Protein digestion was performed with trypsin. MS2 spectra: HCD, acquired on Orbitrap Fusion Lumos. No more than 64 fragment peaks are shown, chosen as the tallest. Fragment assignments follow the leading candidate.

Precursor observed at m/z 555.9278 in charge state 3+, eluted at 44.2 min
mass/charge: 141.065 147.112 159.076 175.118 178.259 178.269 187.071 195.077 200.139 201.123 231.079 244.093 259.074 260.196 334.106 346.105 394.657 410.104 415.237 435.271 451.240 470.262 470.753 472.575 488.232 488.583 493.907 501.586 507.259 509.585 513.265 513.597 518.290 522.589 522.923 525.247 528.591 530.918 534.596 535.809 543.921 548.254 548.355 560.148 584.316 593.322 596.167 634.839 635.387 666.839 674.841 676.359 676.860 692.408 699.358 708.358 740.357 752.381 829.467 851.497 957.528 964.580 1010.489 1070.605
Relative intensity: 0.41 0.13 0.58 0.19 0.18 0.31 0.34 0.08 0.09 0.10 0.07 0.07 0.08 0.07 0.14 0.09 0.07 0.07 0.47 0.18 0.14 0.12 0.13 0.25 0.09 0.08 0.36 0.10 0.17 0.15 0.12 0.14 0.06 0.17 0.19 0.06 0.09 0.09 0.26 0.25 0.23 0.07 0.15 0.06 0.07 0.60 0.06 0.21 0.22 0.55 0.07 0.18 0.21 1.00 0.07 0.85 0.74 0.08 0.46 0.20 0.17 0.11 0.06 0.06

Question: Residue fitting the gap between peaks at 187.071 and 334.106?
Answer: A difference of 147.035 is observed; it matches methionine (M) with oxidation, residue mass 147.035.

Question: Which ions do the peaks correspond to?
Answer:
175.12  y1
435.27  y3
548.36  y4
635.39  y5
692.41  y6
829.47  y7
415.24  y7++
957.53  y8
1070.61  y9
535.81  y9++
593.32  y10++
666.84  y11++
740.36  y12++
493.91  y12+++
187.07  b2
334.11  b3
596.17  b5
470.26  y8-H2O++
470.75  y8-NH3++
584.32  y10-H2O++
634.84  y11-CH4SO++
708.36  y12-CH4SO++
159.08  a2
534.60  precursor-CH4SO+++
201.12  internal SL
410.10  internal M[Oxidation]M[Oxidation]D

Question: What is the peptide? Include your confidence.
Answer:
1. GEM[Oxidation]M[Oxidation]DLQHGSLFLR (high)